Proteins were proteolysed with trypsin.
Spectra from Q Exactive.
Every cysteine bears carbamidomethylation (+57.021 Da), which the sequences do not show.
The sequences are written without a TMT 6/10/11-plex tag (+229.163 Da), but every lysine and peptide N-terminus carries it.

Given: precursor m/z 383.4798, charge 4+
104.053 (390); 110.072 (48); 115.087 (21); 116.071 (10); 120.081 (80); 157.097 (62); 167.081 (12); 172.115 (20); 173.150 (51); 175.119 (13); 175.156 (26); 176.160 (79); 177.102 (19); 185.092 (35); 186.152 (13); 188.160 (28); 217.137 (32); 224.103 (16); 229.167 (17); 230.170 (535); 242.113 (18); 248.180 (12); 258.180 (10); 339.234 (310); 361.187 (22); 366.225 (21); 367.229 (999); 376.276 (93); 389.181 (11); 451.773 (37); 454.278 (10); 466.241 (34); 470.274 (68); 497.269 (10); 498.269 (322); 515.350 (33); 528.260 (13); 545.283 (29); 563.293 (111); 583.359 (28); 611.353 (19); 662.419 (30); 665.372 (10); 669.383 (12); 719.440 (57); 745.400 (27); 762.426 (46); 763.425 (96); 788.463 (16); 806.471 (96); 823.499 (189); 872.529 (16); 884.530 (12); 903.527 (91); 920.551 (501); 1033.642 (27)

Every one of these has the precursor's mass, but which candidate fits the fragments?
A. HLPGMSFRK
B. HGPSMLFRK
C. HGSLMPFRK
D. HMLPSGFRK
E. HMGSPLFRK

Answer D: HMLPSGFRK.

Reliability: firm, 99%
Assignments:
- 367.23: b1
- 230.17: intact tag
- 920.55: y6
- 104.05: immonium M
- 498.27: b2
- 339.23: a1
- 823.50: y5
- 806.47: y5-NH3
- 376.28: y1
- 903.53: y6-NH3
- 120.08: immonium F
- 470.27: a2
- 157.10: int(PS-CO)
- 719.44: y4-NH3
- 110.07: immonium H
- 451.77: y6-H2O++
- 185.09: int(PS)
- 515.35: y2-NH3
- 662.42: y3-NH3
- 545.28: int(PSGFR)
- 583.36: a3
- 1033.64: y7
- 611.35: b3
- 242.11: int(PSG)
- 224.10: int(PSG-H2O)
- 167.08: int(PS-H2O)
- 389.18: int(PSGF)
- 258.18: y2-NH3++